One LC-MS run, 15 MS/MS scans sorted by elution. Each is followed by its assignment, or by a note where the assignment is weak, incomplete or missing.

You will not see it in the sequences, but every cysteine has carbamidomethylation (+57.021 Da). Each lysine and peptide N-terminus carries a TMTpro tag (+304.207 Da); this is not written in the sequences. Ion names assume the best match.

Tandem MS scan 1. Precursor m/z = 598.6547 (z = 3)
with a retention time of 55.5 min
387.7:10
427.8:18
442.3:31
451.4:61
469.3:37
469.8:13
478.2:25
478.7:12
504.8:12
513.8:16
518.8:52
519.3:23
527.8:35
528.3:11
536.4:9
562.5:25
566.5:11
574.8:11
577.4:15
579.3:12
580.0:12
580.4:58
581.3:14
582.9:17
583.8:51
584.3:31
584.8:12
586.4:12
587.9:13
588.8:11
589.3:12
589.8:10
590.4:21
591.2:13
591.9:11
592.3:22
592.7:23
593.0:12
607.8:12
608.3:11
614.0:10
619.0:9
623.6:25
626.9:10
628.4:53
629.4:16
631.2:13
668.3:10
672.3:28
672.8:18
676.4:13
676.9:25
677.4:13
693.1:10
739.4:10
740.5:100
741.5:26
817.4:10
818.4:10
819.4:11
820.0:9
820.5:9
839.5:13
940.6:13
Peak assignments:
451.4: y1 +K
580.4: y2 +E
740.5: y3 +C
839.5: y4 +V
940.6: y5 +T
583.8: y7 2+ +PE
676.9: y8 2+ +W
442.3: b1 +H
628.4: b2 +W
427.8: b4 2+ +PE
527.8: b6 2+ +TV
607.8: b7 2+ +C
672.3: b8 2+ +E
469.3: b5-H2O 2+
518.8: b6-H2O 2+
581.3: y2 M+1
629.4: b2 M+1
741.5: y3 M+1
Call: HWPETVCEK (prob. 0.99)
Modified residues: only the fixed ones | Calculated monoisotopic mass: 1792.9427 Da | Specificity: one end was not made by the enzyme | Residues the ladder does not order: P3-E4

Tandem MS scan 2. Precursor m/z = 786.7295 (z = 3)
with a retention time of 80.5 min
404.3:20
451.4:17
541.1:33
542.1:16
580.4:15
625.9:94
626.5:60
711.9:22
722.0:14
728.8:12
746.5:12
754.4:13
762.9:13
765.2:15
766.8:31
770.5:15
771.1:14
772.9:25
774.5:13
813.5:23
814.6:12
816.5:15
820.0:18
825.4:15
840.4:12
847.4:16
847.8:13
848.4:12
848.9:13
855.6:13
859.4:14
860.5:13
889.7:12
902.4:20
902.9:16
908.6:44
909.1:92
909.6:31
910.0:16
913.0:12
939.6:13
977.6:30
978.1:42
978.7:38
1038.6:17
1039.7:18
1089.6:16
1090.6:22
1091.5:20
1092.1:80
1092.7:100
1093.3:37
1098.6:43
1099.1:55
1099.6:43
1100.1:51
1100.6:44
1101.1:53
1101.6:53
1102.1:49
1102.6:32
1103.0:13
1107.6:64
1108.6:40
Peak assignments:
816.5: y6
1107.6: y8 +QY
754.4: y11 2+ +RED
977.6: y15 2+
404.3: b1 +V
625.9: b8 2+
840.4: b11 2+ +QYH
1092.1: b15 2+
1108.6: y8 M+1
Call: VPMMSREDQYHYLLDR isolated at M+1 (prob. 0.55)

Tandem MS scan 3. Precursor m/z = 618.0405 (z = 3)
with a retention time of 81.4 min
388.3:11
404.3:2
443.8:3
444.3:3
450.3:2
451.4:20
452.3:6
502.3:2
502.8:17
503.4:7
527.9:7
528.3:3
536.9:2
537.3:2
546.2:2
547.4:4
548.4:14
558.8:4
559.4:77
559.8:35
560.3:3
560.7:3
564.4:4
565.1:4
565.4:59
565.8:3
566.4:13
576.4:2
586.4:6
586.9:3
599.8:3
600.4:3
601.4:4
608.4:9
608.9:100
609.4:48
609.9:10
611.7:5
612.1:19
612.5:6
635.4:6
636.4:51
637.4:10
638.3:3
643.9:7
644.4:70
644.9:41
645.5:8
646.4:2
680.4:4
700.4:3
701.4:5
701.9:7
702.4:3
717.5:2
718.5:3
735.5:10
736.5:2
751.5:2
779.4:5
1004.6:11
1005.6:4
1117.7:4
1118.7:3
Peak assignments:
451.4: y1 +K
565.4: y2 +N
636.4: y3 +A
735.5: y4 +V
404.3: b1 +V
1004.6: b6
502.8: b6 2+
1117.7: b7 +L
559.4: b7 2+
608.9: b8 2+ +V
644.4: b9 2+ +A
547.4: y2-H2O
548.4: y2-NH3
717.5: y4-H2O
612.1: precursor-H2O 3+
452.3: y1 M+1
637.4: y3 M+1
736.5: y4 M+1
1005.6: b6 M+1
1118.7: b7 M+1
Call: VLQTEELVANK (prob. 0.99)
Modified residues: only the fixed ones | Calculated monoisotopic mass: 1851.0963 Da | Specificity: one end was not made by the enzyme | Residues the ladder does not order: L2-E6

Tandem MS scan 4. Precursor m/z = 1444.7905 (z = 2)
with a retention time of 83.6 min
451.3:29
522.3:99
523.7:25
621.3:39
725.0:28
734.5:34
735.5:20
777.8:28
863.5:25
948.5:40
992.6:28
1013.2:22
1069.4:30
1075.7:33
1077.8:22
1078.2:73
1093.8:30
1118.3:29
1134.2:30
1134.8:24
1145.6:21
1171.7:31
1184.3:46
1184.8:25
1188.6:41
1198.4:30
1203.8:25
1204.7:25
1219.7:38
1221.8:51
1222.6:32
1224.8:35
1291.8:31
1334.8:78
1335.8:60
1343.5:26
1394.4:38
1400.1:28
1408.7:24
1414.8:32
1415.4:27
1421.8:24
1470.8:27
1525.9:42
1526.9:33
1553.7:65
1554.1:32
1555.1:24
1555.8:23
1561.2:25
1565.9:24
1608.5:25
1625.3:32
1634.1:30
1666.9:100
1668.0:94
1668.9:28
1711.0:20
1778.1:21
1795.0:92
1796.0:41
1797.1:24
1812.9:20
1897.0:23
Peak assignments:
451.3: y1 +K
522.3: y2 +A
621.3: y3 +V
734.5: y4 +L
863.5: y5 +E
992.6: y6 +E
1093.8: y7 +T
1221.8: y8 +Q
1334.8: y9 +L
1711.0: y12 +NYV
948.5: b7
1291.8: b10 +QTN
1553.7: b12 +YV
1666.9: b13 +L
1795.0: b14 +Q
1013.2: b16 2+ +TE
1077.8: b17 2+ +E
1134.2: b18 2+ +L
1075.7: y7-H2O
1203.8: y8-H2O
1204.7: y8-NH3
735.5: y4 M+1
1222.6: y8 M+1
1335.8: y9 M+1
1668.0: b13 M+1
1796.0: b14 M+1
Call: GRTQGGSQTNYVLQTEELVAK isolated at M+1 (prob. 0.65); GRTQGGSQ[Deamidated]TNYVLQTEELVAK (prob. 0.15); GRTQ[Deamidated]GGSQTNYVLQTEELVAK (prob. 0.05); GRTQGGSQTNYVLQ[Deamidated]TEELVAK (prob. 0.05)

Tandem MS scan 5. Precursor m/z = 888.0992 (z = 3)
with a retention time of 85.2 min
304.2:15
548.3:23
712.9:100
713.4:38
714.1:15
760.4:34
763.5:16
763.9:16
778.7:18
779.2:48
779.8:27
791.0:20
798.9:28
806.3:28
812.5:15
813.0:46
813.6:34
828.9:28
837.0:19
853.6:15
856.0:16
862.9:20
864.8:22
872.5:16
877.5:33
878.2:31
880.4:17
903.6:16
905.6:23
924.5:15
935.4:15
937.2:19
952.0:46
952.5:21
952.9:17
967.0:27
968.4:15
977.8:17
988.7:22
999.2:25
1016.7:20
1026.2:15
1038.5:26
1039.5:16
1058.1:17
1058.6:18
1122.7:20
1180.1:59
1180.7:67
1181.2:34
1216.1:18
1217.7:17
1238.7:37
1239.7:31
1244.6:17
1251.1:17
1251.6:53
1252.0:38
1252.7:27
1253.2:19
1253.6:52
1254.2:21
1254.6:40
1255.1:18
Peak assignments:
304.2: y2 +ER
548.3: y4 +ED
760.4: y6 +PD
1038.5: y8 +FM
1238.7: y10 +TV
712.9: b6 2+
763.5: b7 2+ +T
813.0: b8 2+ +V
952.0: b10 2+ +FM
1058.1: b12 2+ +PD
1180.1: b14 2+ +ED
1244.6: b15 2+ +E
1039.5: y8 M+1
1239.7: y10 M+1
Call: PWCKEDTVFMPDEDER (prob. 0.99)
Modified residues: only the fixed ones | Calculated monoisotopic mass: 2661.2700 Da | Specificity: one end was not made by the enzyme | Residues the ladder does not order: P1-D6, F9-M10, P11-D12, E13-D14

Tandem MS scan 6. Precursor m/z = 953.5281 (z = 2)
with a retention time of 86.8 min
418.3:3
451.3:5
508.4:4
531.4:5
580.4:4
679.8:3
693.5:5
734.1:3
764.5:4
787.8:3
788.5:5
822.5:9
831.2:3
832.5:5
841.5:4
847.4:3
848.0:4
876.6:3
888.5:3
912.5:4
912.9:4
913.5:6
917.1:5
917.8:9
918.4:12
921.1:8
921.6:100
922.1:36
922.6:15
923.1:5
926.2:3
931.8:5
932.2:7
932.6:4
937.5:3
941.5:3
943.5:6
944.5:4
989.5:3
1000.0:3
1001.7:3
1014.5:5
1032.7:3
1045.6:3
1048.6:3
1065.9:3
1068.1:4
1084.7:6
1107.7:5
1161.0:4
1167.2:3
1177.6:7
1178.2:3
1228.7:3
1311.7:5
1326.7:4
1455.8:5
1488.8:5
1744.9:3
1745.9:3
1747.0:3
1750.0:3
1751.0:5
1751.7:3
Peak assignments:
451.3: y1 +K
580.4: y2 +E
693.5: y3 +L
822.5: y4 +E
937.5: y5 +D
1228.7: y7 +QY
1488.8: y9 +LM[Oxidation]
418.3: b1 +L
531.4: b2 +L
1084.7: b6
1326.7: b8 +EL
1455.8: b9 +E
788.5: b4-H2O
941.5: a5
Call: LLM[Oxidation]QYDELEK (prob. 0.85)
Modified residues: oxidation on M3 | Calculated monoisotopic mass: 1905.0414 Da | Specificity: one end was not made by the enzyme | Residues the ladder does not order: Q4-Y5

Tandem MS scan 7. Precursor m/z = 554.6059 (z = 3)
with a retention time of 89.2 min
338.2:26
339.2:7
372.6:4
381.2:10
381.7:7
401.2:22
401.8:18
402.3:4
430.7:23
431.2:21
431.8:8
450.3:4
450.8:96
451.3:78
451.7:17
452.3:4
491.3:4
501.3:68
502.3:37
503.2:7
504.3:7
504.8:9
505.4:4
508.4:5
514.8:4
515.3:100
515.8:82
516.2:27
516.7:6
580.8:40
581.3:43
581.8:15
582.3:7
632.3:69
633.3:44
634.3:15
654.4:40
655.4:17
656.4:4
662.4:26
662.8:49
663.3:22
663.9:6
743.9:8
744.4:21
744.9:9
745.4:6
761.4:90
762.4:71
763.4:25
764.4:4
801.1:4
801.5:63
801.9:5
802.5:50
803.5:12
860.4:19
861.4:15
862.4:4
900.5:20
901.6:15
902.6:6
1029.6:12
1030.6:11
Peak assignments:
338.2: y2 +YR
501.3: y3 +Y
632.3: y4 +M
761.4: y5 +E
381.2: y5 2+
860.4: y6 +V
430.7: y6 2+
504.3: y7 2+ +F
491.3: b2 +GE
654.4: b3 +Y
801.5: b4 +F
401.2: b4 2+
900.5: b5 +V
450.8: b5 2+
1029.6: b6 +E
515.3: b6 2+
580.8: b7 2+ +M
662.4: b8 2+ +Y
743.9: b9 2+ +Y
655.4: b3 M+1
Call: GEYFVEMYYR isolated at M+1 (prob. 0.99)
Modified residues: only the fixed ones | Calculated monoisotopic mass: 1659.7928 Da | Residues the ladder does not order: G1-E2

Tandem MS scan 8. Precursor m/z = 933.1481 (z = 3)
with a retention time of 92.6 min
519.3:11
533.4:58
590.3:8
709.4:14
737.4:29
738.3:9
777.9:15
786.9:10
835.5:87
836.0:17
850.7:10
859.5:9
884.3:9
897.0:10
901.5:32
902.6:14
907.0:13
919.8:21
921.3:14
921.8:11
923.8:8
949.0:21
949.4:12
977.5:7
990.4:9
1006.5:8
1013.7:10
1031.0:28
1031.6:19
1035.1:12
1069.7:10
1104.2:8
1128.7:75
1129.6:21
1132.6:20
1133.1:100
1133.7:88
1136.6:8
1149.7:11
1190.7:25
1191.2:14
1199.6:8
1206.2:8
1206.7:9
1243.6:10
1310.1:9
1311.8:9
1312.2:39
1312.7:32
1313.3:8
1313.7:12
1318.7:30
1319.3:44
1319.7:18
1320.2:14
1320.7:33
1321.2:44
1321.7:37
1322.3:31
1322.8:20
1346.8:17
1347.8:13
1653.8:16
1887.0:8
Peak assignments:
901.5: y7
1128.7: y9 +LN
1243.6: y10 +N[Deamidated]
1653.8: y14
1031.0: y18 2+
1133.1: y20 2+ +GF
1190.7: y21 2+ +D
533.4: b2 +LD
590.3: b3 +G
737.4: b4 +F
777.9: b12 2+
835.5: b13 2+ +N[Deamidated]
949.0: b15 2+ +LN
1069.7: b17 2+ +QI
1149.7: b18 2+ +C
1206.2: b19 2+ +L
1312.2: b21 2+ +PD
1311.8: b10-NH3
709.4: a4
738.3: b4 M+1
902.6: y7 M+1
1129.6: y9 M+1
Call: LDGFPPGRPSPEN[Deamidated]LNQICLPDR (prob. 0.95); LDGFPPGRPSPENLN[Deamidated]QICLPDR (prob. 0.05)
Modified residues: deamidation on N13 | Calculated monoisotopic mass: 2796.4190 Da | Residues the ladder does not order: P5-R8, P9-E12, L14-N15, Q16-I17, P20-D21

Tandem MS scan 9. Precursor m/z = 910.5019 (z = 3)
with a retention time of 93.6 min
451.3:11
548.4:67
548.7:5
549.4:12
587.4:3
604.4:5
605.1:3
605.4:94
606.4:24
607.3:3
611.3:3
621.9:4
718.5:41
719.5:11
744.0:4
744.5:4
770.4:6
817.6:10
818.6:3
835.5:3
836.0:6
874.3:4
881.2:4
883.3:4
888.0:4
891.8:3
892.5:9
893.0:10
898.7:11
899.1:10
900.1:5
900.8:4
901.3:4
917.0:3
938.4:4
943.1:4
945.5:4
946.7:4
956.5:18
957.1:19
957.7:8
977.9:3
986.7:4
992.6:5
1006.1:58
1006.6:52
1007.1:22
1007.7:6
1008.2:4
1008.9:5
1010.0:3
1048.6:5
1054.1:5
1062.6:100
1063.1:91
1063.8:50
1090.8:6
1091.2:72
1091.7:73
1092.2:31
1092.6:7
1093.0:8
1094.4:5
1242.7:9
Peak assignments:
451.3: y1 +K
548.4: y2 +P
605.4: y3 +G
718.5: y4 +L
817.6: y5 +V
945.5: y6 +Q
744.0: y11 2+
1242.7: b9
770.4: b12 2+ +PEA
836.0: b13 2+ +M
892.5: b14 2+ +L
956.5: b15 2+ +Q
1006.1: b16 2+ +V
1062.6: b17 2+ +L
1091.2: b18 2+ +G
587.4: y3-H2O
606.4: y3 M+1
719.5: y4 M+1
818.6: y5 M+1
Call: VHVSEEGAEPEAMLQVLGPK isolated at M+1 (prob. 0.90)
Modified residues: only the fixed ones | Calculated monoisotopic mass: 2727.4762 Da | Residues the ladder does not order: V1-E9, P10-A12

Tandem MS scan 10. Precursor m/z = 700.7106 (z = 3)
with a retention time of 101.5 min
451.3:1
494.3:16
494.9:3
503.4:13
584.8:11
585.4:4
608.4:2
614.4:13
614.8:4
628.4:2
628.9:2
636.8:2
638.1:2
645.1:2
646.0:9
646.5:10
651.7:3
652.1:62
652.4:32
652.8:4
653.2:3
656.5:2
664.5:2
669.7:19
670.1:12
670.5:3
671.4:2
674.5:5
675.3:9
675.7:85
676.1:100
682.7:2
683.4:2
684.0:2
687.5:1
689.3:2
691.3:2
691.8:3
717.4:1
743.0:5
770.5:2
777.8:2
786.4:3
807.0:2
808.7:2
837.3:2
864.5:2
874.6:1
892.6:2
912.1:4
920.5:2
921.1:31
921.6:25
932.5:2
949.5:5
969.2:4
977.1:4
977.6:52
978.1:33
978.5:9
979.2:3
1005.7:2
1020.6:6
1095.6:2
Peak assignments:
503.4: b2 +VV
1005.7: b7
584.8: b8 2+ +Y
743.0: b11 2+ +SQT
921.1: b14 2+ +ENL
977.6: b15 2+ +I
912.1: b14-H2O 2+
Call: VVSQSSIYSQTENLIAG (prob. 0.90)
Modified residues: only the fixed ones | Calculated monoisotopic mass: 2099.1071 Da | Specificity: one end was not made by the enzyme | Residues the ladder does not order: V1-V2, S3-I7, S9-T11, E12-L14, A16-G17

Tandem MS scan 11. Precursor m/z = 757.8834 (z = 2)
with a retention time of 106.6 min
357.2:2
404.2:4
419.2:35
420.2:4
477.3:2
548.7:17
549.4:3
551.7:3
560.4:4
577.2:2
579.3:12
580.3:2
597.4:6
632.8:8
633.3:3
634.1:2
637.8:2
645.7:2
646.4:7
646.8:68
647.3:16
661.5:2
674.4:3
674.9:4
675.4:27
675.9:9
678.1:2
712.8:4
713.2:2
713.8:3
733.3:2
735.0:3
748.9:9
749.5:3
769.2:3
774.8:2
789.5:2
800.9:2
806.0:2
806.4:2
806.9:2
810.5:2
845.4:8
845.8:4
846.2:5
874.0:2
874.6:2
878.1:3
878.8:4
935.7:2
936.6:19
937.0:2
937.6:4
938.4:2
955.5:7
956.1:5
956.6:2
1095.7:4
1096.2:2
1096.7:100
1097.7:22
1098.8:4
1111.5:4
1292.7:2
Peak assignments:
419.2: y4
579.3: y5 +C
955.5: y8 +NDF
1111.5: y10 +GV
404.2: b1 +V
560.4: b3 +GV
674.4: b4 +N
789.5: b5 +D
936.6: b6 +F
1096.7: b7 +C
1292.7: b9 +PV
646.4: a4
748.9: precursor-H2O 2+
420.2: y4 M+1
580.3: y5 M+1
1097.7: b7 M+1
Call: VGVNDFCPVGF (prob. 0.99)
Modified residues: only the fixed ones | Calculated monoisotopic mass: 1513.7560 Da | Specificity: one end was not made by the enzyme | Residues the ladder does not order: G2-V3, P8-V9, G10-F11

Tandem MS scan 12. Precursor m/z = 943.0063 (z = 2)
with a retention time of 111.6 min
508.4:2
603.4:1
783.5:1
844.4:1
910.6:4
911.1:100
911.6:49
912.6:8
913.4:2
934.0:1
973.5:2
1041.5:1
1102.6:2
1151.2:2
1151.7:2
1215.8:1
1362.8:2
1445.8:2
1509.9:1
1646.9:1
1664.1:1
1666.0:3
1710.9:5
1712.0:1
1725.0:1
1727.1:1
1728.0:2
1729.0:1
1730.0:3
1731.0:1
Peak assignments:
603.4: y5
973.5: y8 +EQL
1362.8: y11 +FIE
783.5: b4
1041.5: b6 +EE
1710.9: b12
1712.0: b12 M+1
Call: AM[Oxidation]FIEEQLSLLDR (prob. 0.90)
Modified residues: oxidation on M2 | Calculated monoisotopic mass: 1883.9987 Da | Specificity: one end was not made by the enzyme | Residues the ladder does not order: A1-M2, F3-I4, Q7-L8, S9-D12

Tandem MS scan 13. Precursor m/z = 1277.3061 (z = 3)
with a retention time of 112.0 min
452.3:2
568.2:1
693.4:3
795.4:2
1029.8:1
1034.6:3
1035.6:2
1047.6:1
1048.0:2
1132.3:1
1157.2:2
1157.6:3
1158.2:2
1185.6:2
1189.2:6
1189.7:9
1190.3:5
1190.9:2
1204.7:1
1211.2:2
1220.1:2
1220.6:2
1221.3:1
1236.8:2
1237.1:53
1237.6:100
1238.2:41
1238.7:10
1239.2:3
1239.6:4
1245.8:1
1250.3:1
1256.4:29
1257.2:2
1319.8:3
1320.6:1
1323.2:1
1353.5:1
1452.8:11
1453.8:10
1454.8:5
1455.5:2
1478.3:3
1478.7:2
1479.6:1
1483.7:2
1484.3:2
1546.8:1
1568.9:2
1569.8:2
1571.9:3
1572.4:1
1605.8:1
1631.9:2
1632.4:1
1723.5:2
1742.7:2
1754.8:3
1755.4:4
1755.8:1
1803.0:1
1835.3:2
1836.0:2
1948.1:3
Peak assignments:
1568.9: y14
1256.4: y19 2+
693.4: b4
1034.6: b7 +ELV
1319.8: b10 +GID
1189.2: b16 2+
1237.6: b17 2+ +P
1754.8: b27 2+
1035.6: b7 M+1
1320.6: b10 M+1
Call: SSVDELVGIDYSLM[Oxidation]KDPVASTSN[Deamidated]LDMDFR (prob. 0.25)

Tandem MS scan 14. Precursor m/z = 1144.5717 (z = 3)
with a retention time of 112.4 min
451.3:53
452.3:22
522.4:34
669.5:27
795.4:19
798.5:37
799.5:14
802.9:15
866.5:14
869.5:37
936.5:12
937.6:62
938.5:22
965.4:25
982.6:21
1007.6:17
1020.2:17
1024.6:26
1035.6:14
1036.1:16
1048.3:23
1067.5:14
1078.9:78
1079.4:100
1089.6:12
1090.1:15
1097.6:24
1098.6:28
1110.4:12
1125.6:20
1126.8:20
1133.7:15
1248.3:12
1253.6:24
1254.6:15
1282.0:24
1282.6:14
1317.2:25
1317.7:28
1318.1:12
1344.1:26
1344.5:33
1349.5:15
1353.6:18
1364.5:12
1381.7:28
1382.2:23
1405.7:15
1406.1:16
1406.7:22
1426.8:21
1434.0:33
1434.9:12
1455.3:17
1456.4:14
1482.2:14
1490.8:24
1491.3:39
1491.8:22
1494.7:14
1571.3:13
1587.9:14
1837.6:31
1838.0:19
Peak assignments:
451.3: y1 +K
522.4: y2 +A
669.5: y3 +F
798.5: y4 +E
869.5: y5 +A
982.6: y6 +L
1097.6: y7 +D
1426.8: y10 +ESL
1089.6: y17 2+
795.4: b4
866.5: b5 +A
937.6: b6 +A
1024.6: b7 +S
1125.6: b8 +T
1253.6: b9 +Q
1067.5: b17 2+
1282.0: b21 2+
1317.2: b22 2+ +A
1381.7: b23 2+ +E
1455.3: b24 2+ +F
1490.8: b25 2+ +A
1406.7: b11-H2O
452.3: y1 M+1
799.5: y4 M+1
938.5: b6 M+1
1254.6: b9 M+1
Call: LTEM[Oxidation]AASTQGNFDGNFESLDLAEFAK isolated at M+1 (prob. 0.85); LTEM[Oxidation]AASTQGNFDGN[Deamidated]FESLDLAEFAK (prob. 0.05); LTEM[Oxidation]AASTQGN[Deamidated]FDGNFESLDLAEFAK (prob. 0.05)
Modified residues: oxidation on M4 | Calculated monoisotopic mass: 3429.6895 Da | Residues the ladder does not order: L1-M4, G10-F16, S18-L19

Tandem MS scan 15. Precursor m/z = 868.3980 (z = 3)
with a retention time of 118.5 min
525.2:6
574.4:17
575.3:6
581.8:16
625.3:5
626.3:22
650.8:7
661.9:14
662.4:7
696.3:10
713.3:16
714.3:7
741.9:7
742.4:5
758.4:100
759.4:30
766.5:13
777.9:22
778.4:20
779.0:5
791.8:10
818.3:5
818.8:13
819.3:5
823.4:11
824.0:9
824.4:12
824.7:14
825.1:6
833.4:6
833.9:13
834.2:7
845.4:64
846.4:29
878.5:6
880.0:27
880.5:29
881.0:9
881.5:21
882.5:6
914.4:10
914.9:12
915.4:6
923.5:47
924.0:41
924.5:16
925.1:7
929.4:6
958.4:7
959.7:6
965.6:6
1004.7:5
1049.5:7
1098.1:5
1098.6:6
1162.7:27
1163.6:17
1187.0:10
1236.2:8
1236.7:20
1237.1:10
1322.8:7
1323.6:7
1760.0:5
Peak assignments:
758.4: y7
845.4: y8 +S
958.4: y9 +L
766.5: b3 +FWQ
1162.7: b7
581.8: b7 2+
1322.8: b8 +C
661.9: b8 2+
741.9: b9 2+ +C
823.4: b10 2+ +Y
880.0: b11 2+ +L
923.5: b12 2+ +S
1187.0: b17 2+
1236.2: b18 2+ +V
914.4: b12-H2O 2+
759.4: y7 M+1
846.4: y8 M+1
1163.6: b7 M+1
1323.6: b8 M+1
Call: FWQDPALCCYLSPGDEQVN (prob. 0.90)
Modified residues: only the fixed ones | Calculated monoisotopic mass: 2602.1793 Da | Specificity: one end was not made by the enzyme | Residues the ladder does not order: F1-Q3, D4-L7, P13-Q17

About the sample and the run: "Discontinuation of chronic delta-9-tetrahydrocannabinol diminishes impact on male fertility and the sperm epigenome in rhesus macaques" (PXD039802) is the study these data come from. Source organism: Macaca mulatta. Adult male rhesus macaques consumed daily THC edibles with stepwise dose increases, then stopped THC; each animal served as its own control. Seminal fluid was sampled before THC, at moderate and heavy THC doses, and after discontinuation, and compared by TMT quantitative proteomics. Conditions of this sample: run type: fraction series; material: seminal fluid; mixed conditions: pre-THC, moderate THC, heavy THC and post-discontinuation samples plus pooled reference. Proteolysis was carried out with trypsin. Data were collected on Orbitrap Fusion. Low-resolution MS/MS; allow 0.5 m/z on fragment masses.